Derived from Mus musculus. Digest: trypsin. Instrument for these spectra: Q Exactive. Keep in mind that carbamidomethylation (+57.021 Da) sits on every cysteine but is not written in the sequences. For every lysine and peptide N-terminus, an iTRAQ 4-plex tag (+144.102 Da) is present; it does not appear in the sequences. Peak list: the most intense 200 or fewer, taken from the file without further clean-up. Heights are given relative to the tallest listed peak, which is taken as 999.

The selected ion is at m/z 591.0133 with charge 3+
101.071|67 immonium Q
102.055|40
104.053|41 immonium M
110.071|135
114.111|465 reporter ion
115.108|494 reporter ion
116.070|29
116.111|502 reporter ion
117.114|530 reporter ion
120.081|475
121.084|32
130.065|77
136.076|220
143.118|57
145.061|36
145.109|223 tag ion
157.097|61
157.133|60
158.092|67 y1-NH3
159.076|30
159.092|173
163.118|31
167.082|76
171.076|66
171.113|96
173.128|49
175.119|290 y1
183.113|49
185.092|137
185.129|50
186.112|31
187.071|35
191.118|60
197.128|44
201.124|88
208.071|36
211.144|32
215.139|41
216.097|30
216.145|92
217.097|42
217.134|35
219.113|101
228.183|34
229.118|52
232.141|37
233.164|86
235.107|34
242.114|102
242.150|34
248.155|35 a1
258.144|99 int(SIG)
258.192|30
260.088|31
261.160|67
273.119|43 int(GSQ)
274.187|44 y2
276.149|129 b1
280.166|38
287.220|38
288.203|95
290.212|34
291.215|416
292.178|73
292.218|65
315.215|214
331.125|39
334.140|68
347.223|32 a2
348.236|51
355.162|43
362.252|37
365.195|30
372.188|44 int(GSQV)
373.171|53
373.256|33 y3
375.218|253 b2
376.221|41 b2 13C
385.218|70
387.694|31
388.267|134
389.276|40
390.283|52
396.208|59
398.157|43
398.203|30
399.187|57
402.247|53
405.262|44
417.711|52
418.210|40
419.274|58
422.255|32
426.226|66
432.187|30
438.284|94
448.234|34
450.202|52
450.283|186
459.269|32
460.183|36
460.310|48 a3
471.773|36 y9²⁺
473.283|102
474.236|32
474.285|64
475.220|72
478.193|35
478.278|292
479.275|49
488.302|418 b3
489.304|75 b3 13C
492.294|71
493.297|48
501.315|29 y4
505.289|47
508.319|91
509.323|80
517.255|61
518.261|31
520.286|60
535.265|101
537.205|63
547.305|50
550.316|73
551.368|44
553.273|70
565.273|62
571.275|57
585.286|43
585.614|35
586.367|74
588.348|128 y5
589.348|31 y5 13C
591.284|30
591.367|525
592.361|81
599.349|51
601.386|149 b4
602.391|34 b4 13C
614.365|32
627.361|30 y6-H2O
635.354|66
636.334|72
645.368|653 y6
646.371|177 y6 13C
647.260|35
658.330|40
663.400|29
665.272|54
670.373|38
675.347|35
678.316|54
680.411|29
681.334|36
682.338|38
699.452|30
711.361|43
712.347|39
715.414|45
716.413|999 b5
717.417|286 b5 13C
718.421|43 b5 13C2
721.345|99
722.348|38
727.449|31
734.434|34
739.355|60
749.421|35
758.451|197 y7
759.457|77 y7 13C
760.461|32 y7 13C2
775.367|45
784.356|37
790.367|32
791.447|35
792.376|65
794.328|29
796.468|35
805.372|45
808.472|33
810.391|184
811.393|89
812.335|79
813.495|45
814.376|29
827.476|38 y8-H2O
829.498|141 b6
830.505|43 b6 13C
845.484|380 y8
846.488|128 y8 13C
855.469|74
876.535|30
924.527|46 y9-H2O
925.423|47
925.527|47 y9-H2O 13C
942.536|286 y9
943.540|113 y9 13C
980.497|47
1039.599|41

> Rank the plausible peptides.
MVLLDLPSIGSQVVR [98%]

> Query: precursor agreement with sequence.
Since the calculated m/z is 591.0138, the error works out to -0.8 ppm.

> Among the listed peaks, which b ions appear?
b1, b2, b3, b4, b5 and b6.

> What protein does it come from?
Vacuolar protein sorting-associated protein 53 homolog (Vps53, Q8CCB4), residues 705 to 719.